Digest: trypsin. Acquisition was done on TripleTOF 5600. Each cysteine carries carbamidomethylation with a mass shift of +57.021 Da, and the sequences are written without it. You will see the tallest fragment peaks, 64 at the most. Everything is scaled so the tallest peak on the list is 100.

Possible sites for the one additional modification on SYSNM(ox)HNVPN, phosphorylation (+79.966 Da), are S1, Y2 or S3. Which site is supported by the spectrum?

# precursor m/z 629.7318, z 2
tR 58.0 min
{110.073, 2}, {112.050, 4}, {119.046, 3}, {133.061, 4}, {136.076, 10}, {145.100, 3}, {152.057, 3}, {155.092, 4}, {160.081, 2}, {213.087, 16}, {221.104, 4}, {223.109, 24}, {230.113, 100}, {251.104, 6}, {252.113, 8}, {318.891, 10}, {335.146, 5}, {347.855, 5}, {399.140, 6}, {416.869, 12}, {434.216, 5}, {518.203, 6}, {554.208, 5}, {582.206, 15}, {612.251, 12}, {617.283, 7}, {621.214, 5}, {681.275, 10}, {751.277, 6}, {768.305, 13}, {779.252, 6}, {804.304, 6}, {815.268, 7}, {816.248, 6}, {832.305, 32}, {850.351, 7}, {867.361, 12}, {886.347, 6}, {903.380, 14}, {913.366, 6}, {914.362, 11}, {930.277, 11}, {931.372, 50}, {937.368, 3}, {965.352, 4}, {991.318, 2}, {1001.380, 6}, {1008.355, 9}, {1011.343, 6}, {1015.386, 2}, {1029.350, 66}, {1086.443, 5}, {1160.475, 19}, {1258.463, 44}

b2 at 251.104 and y8 at 1008.355: consistent with S3, not with Y2. The evidence from b2 at 251.104 and y8 at 1008.355 fits S3 and not S1. The peptide is SYS(ph)NM(ox)HNVPN; the site is S3.

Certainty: very likely, 95%
What each peak is: Imm-H 110.07, y1 133.06, Imm-Y 136.08, y2-NH3 213.09, a2 223.11, y2 230.11, b2 251.10, precursor-NH3 2+ 621.21, b6 816.25, b7-H3PO4 832.31, b7 930.28, b8-H3PO4 931.37, b8-CH4SO 965.35, y8-NH3 991.32, y8 1008.36, b8-H2O 1011.34, b8 1029.35